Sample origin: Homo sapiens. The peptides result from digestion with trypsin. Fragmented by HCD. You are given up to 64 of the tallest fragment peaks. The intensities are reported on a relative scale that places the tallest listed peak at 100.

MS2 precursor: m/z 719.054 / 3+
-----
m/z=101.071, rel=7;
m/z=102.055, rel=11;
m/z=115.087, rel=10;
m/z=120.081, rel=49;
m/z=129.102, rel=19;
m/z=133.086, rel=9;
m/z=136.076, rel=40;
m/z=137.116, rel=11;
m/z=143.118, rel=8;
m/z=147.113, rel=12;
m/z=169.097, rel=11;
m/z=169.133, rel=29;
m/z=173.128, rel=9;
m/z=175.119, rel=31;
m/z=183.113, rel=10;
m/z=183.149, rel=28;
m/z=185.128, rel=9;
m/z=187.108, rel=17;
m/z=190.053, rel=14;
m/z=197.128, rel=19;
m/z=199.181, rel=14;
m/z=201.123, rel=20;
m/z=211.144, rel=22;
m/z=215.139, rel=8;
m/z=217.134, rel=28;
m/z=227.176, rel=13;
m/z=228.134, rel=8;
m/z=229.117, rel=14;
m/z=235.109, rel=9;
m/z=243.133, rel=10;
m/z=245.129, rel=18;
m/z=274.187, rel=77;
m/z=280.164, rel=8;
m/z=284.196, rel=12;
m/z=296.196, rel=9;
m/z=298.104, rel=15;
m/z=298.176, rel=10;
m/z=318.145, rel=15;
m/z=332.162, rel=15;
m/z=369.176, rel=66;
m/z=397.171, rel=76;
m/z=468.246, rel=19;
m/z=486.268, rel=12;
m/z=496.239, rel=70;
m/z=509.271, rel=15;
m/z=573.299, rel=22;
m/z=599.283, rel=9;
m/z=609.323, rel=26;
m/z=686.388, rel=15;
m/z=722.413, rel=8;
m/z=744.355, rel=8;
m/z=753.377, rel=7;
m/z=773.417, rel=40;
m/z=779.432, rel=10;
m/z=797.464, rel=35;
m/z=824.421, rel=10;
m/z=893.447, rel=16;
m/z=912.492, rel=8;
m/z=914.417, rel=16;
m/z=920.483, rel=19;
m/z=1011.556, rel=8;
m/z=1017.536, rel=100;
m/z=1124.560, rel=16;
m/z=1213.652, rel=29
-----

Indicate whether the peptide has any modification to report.
Yes, the peptide has cyclisation to pyroglutamate on the N-terminus.

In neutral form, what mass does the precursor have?
Computed: 2154.140 Da. Method: (m/z − 1.00728) × 3.

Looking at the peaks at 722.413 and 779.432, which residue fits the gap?
They sit 57.019 apart, and that matches glycine (G) (residue mass 57.021).

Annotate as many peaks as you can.
175.119 (y1), 274.187 (y2), 486.268 (y4), 573.299 (y5), 686.388 (y6), 773.417 (y7), 920.483 (y8), 1017.536 (y9), 509.271 (y9^2+), 1213.652 (y11), 298.104 (b3), 397.171 (b4), 496.239 (b5), 609.323 (b6), 722.413 (b7), 779.432 (b8), 369.176 (a4), 468.246 (a5), 169.133 (int. PV-CO), 173.128 (int. SL-CO), 183.113 (int. SL-H2O), 197.128 (int. PV), 199.181 (int. LL-CO), 201.123 (int. SL), 217.134 (int. PF-CO), 227.176 (int. LL), 235.109 (int. FS), 245.129 (int. PF), 280.164 (int. LSP-H2O), 284.196 (int. LLG), 298.176 (int. LSP), 318.145 (int. GYP), 332.162 (int. PFS), 101.071 (imm Q), 120.081 (imm F), 136.076 (imm Y)

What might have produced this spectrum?
[Gln->pyro-Glu]-QADVVLLGYPVPFSLSPDVR 0.99

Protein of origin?
Protein-glucosylgalactosylhydroxylysine glucosidase (PGGHG, Q32M88), residues 499 to 518.

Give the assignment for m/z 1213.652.
The peak at m/z 1213.652 is assigned to y11, which represents the last 11 residues (PVPFSLSPDVR), charge 1+.